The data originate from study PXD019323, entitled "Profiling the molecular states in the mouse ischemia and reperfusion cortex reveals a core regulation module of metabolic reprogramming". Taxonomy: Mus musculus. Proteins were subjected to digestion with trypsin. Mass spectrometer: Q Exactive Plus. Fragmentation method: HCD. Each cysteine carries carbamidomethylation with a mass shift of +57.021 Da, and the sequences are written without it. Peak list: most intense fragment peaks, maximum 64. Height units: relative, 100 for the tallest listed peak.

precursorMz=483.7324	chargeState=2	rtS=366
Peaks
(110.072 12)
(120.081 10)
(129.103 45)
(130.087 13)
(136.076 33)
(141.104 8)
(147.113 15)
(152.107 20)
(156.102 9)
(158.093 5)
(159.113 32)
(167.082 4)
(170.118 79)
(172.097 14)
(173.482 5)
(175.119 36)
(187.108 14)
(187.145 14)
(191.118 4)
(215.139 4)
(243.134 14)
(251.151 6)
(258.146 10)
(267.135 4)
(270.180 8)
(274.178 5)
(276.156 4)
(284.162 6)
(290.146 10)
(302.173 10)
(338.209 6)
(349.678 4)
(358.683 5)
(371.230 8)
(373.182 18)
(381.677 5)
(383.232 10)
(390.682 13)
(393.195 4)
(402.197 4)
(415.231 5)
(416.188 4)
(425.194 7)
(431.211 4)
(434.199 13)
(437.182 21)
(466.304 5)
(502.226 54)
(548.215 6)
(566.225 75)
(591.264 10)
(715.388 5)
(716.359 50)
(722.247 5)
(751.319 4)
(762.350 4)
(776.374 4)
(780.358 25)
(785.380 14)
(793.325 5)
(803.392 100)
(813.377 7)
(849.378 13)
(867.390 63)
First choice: VSK(+86.04)EM(+15.99)DR (prob. 90%)
Modifications: hydroxyisobutyrylation on K3 and oxidation on M5
Formula: C38H67N11O16S
Calculated monoisotopic mass: 965.4488 Da
Cleavages seen: 6 of 6
Order not fixed by the main ion series: none
Interpreted peaks: y1 = 175.119 | y2 = 290.146 | y3 = 437.182 | y4 = 566.225 | y5 = 780.358 | y5++ = 390.682 | y6 = 867.390 | y6++ = 434.199 | b2 = 187.108 | y1-NH3 = 158.093 | y3-CH4SO = 373.182 | y4-CH4SO = 502.226 | y4-H2O = 548.215 | y5-CH4SO = 716.359 | y5-H2O = 762.350 | y5-CH4SO++ = 358.683 | y5-H2O++ = 381.677 | y6-CH4SO = 803.392 | y6-H2O = 849.378 | y6-CH4SO++ = 402.197 | y6-H2O++ = 425.194 | b3-H2O = 383.232 | a2 = 159.113 | internal-SK(+86.04)E = 431.211